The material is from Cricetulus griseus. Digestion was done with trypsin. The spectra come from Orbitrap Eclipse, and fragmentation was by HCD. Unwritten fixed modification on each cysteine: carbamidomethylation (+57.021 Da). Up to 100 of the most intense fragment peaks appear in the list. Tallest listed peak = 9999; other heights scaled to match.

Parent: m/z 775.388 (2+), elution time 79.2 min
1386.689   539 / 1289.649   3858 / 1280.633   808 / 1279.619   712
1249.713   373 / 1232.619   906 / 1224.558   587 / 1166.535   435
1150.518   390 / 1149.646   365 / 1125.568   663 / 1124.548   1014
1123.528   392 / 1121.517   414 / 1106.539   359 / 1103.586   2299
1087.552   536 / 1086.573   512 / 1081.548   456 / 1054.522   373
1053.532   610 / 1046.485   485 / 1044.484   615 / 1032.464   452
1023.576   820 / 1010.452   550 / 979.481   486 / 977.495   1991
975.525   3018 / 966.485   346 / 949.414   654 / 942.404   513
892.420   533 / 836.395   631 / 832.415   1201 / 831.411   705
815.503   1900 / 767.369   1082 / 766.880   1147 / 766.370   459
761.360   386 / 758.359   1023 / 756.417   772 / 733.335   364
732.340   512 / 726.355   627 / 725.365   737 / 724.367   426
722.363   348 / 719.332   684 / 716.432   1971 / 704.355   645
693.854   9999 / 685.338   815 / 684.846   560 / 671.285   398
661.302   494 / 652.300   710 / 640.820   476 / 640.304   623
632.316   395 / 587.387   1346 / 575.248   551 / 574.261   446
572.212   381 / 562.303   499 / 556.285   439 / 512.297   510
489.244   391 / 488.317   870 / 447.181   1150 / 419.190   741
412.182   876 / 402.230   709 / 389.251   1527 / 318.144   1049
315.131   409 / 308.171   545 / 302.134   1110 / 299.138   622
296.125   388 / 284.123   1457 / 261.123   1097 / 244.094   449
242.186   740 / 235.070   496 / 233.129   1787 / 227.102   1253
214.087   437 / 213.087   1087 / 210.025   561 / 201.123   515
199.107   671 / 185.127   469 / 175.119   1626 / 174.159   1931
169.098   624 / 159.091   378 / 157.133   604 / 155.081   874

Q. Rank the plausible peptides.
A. {"YPGEQCVEVVTLR": 0.99}

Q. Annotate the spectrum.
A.
- 175.119: y1+
- 389.251: y3+
- 488.317: y4+
- 587.387: y5+
- 716.432: y6+
- 815.503: y7+
- 975.525: y8+
- 1103.586: y9+
- 1232.619: y10+
- 1289.649: y11+
- 1386.689: y12+
- 693.854: y12++
- 261.123: b2+
- 318.144: b3+
- 447.181: b4+
- 575.248: b5+
- 1086.573: y9-NH3+
- 684.846: y12-H2O++
- 685.338: y12-NH3++
- 233.129: a2+
- 419.190: a4+
- 766.370: prec-H2O++
- 766.880: prec-NH3++
- 155.081: internal-PG
- 201.123: internal-VT
- 284.123: internal-PGE
- 315.131: internal-GEQ
- 412.182: internal-PGEQ
- 572.212: internal-PGEQC
- 671.285: internal-PGEQCV

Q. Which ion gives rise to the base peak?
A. m/z 693.854: y12++, the last 12 residues (PGEQCVEVVTLR), charge 2+.